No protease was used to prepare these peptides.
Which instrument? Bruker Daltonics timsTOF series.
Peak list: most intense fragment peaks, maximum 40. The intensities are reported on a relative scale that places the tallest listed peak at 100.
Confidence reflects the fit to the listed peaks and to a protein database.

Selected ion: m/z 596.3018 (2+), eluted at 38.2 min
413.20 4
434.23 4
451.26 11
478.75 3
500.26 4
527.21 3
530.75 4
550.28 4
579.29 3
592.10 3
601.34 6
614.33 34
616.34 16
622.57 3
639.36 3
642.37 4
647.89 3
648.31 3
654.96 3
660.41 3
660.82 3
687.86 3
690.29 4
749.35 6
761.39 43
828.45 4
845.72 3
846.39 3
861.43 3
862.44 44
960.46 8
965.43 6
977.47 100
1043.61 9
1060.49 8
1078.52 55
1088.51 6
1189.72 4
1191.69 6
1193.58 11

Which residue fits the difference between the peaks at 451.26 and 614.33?
That is a gap of 163.07, so it matches tyrosine (Y) (residue mass 163.06).

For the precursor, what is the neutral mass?
The neutral mass is 1190.589 Da, from (m/z − 1.00728) × 2.

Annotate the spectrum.
451.26 y3
614.33 y4
761.39 y5
862.44 y6
977.47 y7
1078.52 y8
1060.49 b8
530.75 b8++
434.23 y3-NH3
413.20 b4-H2O
527.21 internal DTFY

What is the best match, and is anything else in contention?
LTDTFYYRL (confidence 99%)

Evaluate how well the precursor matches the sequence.
m/z (calc) = 596.3059; error = -6.8 ppm.

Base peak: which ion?
It is y7 at m/z 977.47: the last 7 residues (DTFYYRL), charge 1+.